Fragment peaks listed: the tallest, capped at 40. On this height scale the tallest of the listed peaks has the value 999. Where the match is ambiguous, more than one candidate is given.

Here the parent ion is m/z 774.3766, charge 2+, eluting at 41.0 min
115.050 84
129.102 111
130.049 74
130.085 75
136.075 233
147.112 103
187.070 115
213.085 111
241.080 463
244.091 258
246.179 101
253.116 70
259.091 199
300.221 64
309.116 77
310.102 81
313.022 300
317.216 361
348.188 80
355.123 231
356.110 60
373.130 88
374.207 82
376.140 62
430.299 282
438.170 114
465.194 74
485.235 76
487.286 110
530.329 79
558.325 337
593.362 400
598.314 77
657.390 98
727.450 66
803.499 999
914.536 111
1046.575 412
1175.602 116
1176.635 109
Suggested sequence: GGEEEDQPIYLAVK
Chance of being right: 99%
Not ruled out: -
Modifications: none; Elemental formula: C68H106N16O25; Mass error: -8.3 ppm; Explained intensity: 77%; Bond coverage: 10 of 13; Precursor neutral mass: 1546.739 Da; Order not shown by the fragments: D6-Q7, P8-I9
Annotated peaks: 115.050 b2, 129.102 y1-H2O, 130.085 y1-NH3, 136.075 immonium Y, 147.112 y1, 187.070 internal GE, 241.080 internal EE-H2O, 244.091 b3, 246.179 y2, 259.091 internal EE, 317.216 y3, 348.188 internal YLA, 355.123 b4-H2O, 373.130 b4, 374.207 internal PIY, 430.299 y4, 487.286 internal PIYL, 558.325 internal PIYLA, 593.362 y5, 657.390 internal PIYLAV, 803.499 y7, 914.536 y8-NH3, 1046.575 y9

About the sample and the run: Species sampled: Homo sapiens. Precursor fragmentation: HCD.